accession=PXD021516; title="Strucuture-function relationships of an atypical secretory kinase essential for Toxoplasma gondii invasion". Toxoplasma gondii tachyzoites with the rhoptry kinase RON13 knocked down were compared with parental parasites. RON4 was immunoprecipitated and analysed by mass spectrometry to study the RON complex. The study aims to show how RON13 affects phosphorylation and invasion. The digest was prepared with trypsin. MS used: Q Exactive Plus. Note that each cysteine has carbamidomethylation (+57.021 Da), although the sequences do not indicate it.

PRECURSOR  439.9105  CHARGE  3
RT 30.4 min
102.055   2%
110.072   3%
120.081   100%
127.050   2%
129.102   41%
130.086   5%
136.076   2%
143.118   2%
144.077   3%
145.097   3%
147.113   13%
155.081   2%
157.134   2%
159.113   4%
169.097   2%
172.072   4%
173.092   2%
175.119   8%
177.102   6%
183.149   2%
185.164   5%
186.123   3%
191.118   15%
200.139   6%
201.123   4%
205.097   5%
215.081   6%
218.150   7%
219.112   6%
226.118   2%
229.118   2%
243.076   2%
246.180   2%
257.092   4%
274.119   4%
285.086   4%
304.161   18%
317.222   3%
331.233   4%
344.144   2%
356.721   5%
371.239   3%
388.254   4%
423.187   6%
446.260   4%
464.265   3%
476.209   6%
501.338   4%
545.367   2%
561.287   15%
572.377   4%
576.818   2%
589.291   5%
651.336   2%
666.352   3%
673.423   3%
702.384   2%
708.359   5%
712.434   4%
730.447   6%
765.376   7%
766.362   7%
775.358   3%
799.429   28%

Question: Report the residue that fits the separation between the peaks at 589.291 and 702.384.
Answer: With a residue mass of 113.084, leucine or isoleucine (L/I) matches the gap of 113.093.

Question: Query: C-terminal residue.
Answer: Arginine, i.e. R.

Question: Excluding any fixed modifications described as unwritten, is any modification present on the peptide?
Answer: Modifications to report: none.

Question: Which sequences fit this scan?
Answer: FATAKPLLGDER - confident

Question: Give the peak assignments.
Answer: E immonium 102.055, F immonium 120.081, int. AT-CO 145.097, int. AT-H2O 155.081, int. AT 173.092, y1 175.119, a2 191.118, int. AK 200.139, b2 219.112, y2 304.161, y8++ 464.265, y4 476.209, y11-H2O++ 576.818, y5 589.291, y6 702.384, y7 799.429

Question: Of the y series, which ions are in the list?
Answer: y1, y2, y4, y5, y6, y7 and y8.